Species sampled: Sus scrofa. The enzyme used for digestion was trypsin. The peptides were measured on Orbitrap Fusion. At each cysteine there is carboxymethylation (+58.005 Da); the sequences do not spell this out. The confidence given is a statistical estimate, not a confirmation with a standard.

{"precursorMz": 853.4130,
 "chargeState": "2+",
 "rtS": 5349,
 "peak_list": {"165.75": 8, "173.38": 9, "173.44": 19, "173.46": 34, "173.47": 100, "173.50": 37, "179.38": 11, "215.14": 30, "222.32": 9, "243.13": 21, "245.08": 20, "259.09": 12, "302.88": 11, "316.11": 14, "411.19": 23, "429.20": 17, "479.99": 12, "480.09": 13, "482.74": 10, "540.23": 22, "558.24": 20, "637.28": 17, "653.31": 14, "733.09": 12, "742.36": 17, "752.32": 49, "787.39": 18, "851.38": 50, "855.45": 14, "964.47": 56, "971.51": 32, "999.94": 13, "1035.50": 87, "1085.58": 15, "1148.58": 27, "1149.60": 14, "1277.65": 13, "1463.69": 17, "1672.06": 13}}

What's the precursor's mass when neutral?
1704.811 Da, calculated as (m/z − 1.00728) × 2.

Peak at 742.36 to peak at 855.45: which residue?
The two peaks differ by 113.09; this matches leucine or isoleucine (L/I), residue mass 113.08.

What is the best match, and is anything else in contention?
ELADEIALVDVM(ox)EDK, 99%

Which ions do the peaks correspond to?
a2 215.14
b2 243.13
int DE 245.08
int ADE 316.11
b4-H2O 411.19
b4 429.20
y8²⁺ 482.74
b5-H2O 540.23
b5 558.24
y5 637.28
b6-H2O 653.31
b7 742.36
y6 752.32
y7-CH4SO 787.39
y7 851.38
b8 855.45
y8 964.47
y9-CH4SO 971.51
y9 1035.50
y10 1148.58
y11 1277.65
y13 1463.69